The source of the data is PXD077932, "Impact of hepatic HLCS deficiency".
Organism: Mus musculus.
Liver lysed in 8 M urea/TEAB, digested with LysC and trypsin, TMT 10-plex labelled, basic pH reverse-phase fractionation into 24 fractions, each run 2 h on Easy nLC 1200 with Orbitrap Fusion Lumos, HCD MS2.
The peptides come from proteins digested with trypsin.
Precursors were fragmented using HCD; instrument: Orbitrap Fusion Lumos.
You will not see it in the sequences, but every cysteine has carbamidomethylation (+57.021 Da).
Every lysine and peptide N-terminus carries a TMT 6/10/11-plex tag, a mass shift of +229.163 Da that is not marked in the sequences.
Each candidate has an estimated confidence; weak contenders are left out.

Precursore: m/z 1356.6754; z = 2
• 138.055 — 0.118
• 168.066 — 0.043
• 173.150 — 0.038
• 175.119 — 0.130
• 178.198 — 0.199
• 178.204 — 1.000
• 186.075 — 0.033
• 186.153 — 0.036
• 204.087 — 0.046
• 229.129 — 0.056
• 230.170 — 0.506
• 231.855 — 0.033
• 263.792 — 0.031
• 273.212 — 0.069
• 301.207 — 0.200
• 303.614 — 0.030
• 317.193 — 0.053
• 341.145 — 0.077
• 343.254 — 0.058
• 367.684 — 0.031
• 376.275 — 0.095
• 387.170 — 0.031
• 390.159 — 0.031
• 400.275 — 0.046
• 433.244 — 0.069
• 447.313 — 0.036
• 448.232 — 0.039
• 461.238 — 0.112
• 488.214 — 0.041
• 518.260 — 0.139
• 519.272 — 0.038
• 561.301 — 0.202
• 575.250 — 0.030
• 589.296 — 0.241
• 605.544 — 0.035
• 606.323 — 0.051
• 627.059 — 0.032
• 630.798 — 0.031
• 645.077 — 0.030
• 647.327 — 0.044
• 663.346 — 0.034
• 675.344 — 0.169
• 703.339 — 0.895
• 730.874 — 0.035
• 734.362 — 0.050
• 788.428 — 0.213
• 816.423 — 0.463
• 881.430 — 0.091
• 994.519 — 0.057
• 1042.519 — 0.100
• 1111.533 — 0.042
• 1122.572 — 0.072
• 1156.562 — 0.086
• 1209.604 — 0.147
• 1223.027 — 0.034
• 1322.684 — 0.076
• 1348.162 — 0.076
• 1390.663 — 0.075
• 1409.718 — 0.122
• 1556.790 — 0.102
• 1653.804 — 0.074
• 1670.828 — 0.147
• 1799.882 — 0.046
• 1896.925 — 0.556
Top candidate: ACGANLPENFSISQIFSQAMAAR
Posterior probability: 99%
Modifications: only the fixed ones | Molecular formula: C114[13C]4H187N32[15N]O36S2 | Explained intensity: 71% | Bonds covered: 21 of 22 | Measured neutral mass: 2711.336 Da
Peaks accounted for:
175.119,y1
317.193,y3
448.232,y4
519.272,y5
647.327,y6
734.362,y7
881.430,y8
994.519,y9
1122.572,y10
1209.604,y11
1322.684,y12
1409.718,y13
1556.790,y14
1670.828,y15
1799.882,y16
1896.925,y17
301.207,b1
461.238,b2
518.260,b3
589.296,b4
703.339,b5
816.423,b6
1042.519,b8
1156.562,b9
1390.663,b11
229.129,y2-NH3
1653.804,y15-NH3
273.212,a1
433.244,a2
561.301,a4
675.344,a5
788.428,a6
1348.162,precursor-NH3^2+
341.145,internal PEN
488.214,internal PENF
230.170,cleaved tag